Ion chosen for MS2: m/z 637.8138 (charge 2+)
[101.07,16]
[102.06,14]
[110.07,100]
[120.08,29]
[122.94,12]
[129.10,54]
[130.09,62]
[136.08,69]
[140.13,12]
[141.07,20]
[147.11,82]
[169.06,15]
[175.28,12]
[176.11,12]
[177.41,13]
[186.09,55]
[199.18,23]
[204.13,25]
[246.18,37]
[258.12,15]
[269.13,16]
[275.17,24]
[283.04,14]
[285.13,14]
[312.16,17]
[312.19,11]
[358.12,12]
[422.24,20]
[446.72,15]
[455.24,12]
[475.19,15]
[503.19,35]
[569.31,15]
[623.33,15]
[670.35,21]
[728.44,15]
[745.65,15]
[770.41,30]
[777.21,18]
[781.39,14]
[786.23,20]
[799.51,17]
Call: ANAGYQTFFAGK
Estimated confidence: confident, 99%
Formula: C59H83N15O17
Precursor mass error: +3.1 ppm
Share of listed intensity explained: 47%
Bond coverage: 7 of 11
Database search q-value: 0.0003
From protein: N-acetylglucosamine-6-sulfatase (GNS, A0A671XAC5)
Location: 128-139
Organism: Sparus aurata
Neutral mass: 1273.613 Da
Order not shown by the fragments: A1-N2, A3-Q6
Fragment assignments:
* 101.07 = imm. Q
* 120.08 = imm. F
* 129.10 = y1-H2O
* 130.09 = y1-NH3
* 136.08 = imm. Y
* 147.11 = y1
* 169.06 = b2-NH3
* 186.09 = b2
* 204.13 = y2
* 275.17 = y3
* 422.24 = y4
* 569.31 = y5
* 670.35 = y6
* 781.39 = y7-NH3

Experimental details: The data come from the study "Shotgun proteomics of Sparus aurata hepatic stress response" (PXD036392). Sample species: Sparus aurata. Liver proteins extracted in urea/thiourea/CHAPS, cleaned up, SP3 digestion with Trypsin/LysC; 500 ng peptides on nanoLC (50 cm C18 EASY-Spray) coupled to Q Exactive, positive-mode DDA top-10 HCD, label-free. Sample details: material: liver; trial: overcrowding; time: 54 days. The protease used was trypsin. Instrument used: Q Exactive.